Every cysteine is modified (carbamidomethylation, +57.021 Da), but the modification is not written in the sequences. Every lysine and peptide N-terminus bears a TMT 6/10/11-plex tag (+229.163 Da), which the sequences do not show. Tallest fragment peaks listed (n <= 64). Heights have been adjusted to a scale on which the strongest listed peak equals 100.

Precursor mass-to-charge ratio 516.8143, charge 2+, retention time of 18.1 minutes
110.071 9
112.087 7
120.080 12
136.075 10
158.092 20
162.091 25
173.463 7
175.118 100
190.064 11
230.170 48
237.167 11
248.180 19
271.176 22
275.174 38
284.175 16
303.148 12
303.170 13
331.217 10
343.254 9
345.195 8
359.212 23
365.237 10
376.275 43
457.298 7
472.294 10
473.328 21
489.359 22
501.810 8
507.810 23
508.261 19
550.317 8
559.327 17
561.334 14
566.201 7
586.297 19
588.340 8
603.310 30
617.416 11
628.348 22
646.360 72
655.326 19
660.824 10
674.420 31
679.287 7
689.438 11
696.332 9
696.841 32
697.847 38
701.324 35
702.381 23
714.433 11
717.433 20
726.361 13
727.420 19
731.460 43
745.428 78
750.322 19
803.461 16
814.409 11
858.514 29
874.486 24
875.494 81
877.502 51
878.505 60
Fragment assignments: 112.087 R-NH3 immonium | 158.092 y1-NH3 | 175.118 y1 | 230.170 cleaved tag | 271.176 y2-NH3 | 331.217 a1 | 359.212 b1 | 472.294 b2 | 507.810 precursor-H2O++ | 559.327 b3 | 561.334 y5 | 628.348 b4-H2O | 646.360 b4 | 674.420 y6 | 717.433 a5 | 727.420 b5-H2O | 745.428 b5 | 858.514 b6
Possible identities: {"EISSVLR": "99%"}
Error: -3.6 ppm
Intensity explained: 38%
Source protein: Lon protease homolog 2, peroxisomal (CTHT_0033370, G0S5R7)
Position in protein: 701-707
Order not shown by the fragments: none

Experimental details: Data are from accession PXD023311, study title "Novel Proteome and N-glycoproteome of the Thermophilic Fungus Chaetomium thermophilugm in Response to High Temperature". The sample originates from Thermochaetoides thermophila. Digestion: trypsin. Peptides were fragmented with HCD and the spectra were recorded on Q Exactive Plus.